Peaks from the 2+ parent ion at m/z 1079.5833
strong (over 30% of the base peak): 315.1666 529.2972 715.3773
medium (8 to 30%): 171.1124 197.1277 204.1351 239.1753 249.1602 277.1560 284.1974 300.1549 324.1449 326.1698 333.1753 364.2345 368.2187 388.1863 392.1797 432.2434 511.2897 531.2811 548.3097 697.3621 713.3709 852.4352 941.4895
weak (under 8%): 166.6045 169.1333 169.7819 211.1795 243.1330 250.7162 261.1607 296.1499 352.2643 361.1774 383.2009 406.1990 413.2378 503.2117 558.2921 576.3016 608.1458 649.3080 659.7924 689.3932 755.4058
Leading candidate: LGLEYLDLYLIHWPVEGK
Assignment confidence: 0.99
Lower-ranked matches: n/a
Chemical formula: C105H156N22O27; Intensity explained: 79%; Backbone bonds with an ion: 11 of 17; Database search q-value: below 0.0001
Peaks accounted for: internal PV-CO (169.1333) | b2 (171.1124) | internal PV (197.1277) | y2 (204.1351) | internal LE (243.1330) | internal YL-CO (249.1602) | internal YL (277.1560) | b3 (284.1974) | internal HW-CO (296.1499) | internal GLE (300.1549) | y3-H2O (315.1666) | internal HW (324.1449) | internal PVE (326.1698) | y3 (333.1753) | internal LIH (364.2345) | internal LEY-H2O (388.1863) | internal YLD (392.1797) | internal LEY (406.1990) | b4 (413.2378) | y4 (432.2434) | y5-H2O (511.2897) | y5 (529.2972) | a5 (548.3097) | b5-H2O (558.2921) | b5 (576.3016) | b6 (689.3932) | y6-H2O (697.3621) | y6 (715.3773) | y7 (852.4352)

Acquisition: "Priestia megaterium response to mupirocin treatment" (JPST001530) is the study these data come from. Source organism: Priestia megaterium NBRC 15308 = ATCC 14581. Sample details: strain: NBRC 15308 (ATCC 14581). Digestion protease: trypsin. Spectra were acquired on Q Exactive.